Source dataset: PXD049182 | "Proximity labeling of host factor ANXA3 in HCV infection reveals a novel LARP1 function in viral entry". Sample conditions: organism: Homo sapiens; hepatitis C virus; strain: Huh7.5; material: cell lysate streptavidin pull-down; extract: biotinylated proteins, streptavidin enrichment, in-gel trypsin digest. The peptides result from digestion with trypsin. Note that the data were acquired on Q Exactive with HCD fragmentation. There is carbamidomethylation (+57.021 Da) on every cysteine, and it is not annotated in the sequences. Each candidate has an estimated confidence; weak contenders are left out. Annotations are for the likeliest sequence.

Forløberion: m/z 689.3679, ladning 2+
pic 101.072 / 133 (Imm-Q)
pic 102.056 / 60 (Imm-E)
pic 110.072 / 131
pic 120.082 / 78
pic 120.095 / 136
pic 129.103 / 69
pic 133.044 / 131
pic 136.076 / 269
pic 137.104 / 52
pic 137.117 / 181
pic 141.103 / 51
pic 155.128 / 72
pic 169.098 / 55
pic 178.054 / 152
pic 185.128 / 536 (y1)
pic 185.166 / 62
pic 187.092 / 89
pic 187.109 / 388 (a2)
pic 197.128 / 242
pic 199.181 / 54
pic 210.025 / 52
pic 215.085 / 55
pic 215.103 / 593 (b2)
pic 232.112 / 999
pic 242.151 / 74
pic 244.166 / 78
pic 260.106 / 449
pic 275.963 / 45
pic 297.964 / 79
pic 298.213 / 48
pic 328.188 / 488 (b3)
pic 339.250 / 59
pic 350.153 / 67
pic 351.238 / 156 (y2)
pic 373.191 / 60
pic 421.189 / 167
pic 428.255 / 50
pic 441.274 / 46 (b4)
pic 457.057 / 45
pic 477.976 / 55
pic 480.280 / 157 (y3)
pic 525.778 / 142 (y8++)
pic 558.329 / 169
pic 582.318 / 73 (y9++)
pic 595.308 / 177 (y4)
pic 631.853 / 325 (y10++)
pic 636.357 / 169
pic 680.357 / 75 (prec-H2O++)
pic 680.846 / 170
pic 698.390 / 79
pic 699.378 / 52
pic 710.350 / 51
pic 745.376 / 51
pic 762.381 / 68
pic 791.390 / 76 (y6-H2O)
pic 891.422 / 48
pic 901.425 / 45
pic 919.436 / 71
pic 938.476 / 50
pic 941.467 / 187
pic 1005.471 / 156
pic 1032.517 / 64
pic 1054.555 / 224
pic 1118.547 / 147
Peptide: DVLLQVDDER[+10.0083]R[+10.0083], probability 99%
Modified residues: a heavy SILAC label on R10 and a heavy SILAC label on R11
Theoretical neutral mass: 1376.7163 Da
Protein: Myosin-9 (MYH9, P35579)
Position in protein: 1846-1856